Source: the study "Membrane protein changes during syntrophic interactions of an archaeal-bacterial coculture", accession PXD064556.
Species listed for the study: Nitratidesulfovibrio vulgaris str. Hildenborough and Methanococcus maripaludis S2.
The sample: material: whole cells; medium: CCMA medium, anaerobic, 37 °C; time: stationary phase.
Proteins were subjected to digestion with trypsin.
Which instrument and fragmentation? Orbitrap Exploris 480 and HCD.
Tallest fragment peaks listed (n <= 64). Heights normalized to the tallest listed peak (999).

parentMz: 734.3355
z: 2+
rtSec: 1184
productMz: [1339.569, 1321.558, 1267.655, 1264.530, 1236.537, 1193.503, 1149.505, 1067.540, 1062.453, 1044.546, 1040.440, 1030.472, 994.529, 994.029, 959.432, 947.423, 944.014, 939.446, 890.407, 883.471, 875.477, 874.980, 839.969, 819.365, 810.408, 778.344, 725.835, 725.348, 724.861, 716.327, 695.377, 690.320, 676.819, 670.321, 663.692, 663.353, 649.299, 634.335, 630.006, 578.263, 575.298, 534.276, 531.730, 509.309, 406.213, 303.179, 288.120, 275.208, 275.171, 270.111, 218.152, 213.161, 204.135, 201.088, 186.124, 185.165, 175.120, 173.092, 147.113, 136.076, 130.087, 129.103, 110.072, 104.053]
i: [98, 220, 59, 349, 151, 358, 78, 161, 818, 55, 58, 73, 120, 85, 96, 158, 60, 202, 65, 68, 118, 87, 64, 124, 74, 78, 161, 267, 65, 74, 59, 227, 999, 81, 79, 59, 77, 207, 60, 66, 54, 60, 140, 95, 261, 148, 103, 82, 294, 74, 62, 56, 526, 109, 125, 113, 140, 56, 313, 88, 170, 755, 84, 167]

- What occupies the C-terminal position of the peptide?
  Lysine [K].

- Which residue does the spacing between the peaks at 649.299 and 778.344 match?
  The spacing comes out at 129.045. That corresponds to glutamate (E), residue mass 129.043.

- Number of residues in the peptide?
  14 residues in total.

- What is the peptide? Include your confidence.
  DGVRFDEAGDMAGK - high, 99%

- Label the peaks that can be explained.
  676.819 is y_13 2+; 1062.453 is b_10; 129.103 is y_1-H2O; 204.135 is y_2; 1193.503 is b_11; 1264.530 is b_12; 147.113 is y_1; 275.171 is y_3; 406.213 is y_4; 690.320 is b_6; 1321.558 is b_13; 130.087 is y_1-NH3; 104.053 is imm(M); 947.423 is b_9; 1236.537 is a_12; 531.730 is b_10 2+; 186.124 is y_2-H2O; 819.365 is b_7; 201.088 is EA internal; 778.344 is y_8; 649.299 is y_7; 578.263 is y_6; 890.407 is b_8; 1040.440 is y_10; 173.092 is EA-CO internal; 575.298 is b_5

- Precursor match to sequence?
  Theoretical m/z = 734.3303, thus error = +7.1 ppm.

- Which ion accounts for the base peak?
  The peak at m/z 676.819 is the ion y_13 2+, which here means the last 13 residues (GVRFDEAGDMAGK), charge 2+.

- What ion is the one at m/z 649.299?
  At m/z 649.299: y_7, corresponding to the last 7 residues (AGDMAGK), charge 1+.